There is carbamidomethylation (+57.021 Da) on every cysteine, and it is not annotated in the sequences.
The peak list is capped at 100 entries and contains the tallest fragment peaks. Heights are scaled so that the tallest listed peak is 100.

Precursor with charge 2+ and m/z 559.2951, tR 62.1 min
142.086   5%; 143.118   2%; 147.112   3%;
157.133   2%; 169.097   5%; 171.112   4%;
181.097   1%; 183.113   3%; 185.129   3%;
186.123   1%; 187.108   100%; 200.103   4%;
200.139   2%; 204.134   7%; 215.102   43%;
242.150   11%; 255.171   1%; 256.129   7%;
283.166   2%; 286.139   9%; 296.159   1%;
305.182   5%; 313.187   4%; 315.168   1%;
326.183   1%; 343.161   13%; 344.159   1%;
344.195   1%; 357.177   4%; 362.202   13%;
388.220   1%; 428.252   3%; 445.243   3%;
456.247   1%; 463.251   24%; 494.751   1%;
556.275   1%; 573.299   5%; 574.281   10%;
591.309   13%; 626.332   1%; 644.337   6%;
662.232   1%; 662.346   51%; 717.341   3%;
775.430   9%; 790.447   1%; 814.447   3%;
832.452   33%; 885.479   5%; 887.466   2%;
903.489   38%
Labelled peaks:
143.118  internal VA-CO
147.112  y1
157.133  internal LA-CO
171.112  internal VA
185.129  internal LA
186.123  y2-H2O
187.108  a2
200.103  internal AQ
204.134  y2
215.102  b2
242.150  internal AGL
286.139  b3
296.159  y6++
305.182  y3
313.187  internal LAQ
315.168  a4
343.161  b4
344.195  y4-H2O
362.202  y4
388.220  y8++
428.252  a5
445.243  y5-H2O
456.247  b5
463.251  y5
573.299  y6-H2O
574.281  y6-NH3
591.309  y6
644.337  y7-H2O
662.346  y7
775.430  y8
814.447  y9-H2O
832.452  y9
885.479  y10-H2O
903.489  y10
Peptide candidates:
  DVAGLAQTGTGK, 0.99
Modifications: none; Molecular formula: C46H80N14O18; Calculated mass: 1116.5775 Da; Mass error: -1.7 ppm; Intensity explained: 91%; Cleavages seen: 10 of 11; Measured neutral mass: 1116.576 Da

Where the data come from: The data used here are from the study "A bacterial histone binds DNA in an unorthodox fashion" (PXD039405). Sample details: organism: Bdellovibrio bacteriovorus; material: cells; extract: whole cell extract; method: Q Exactive, HCD, 120 min gradient. The enzyme used for digestion was trypsin. Fragmentation method: HCD.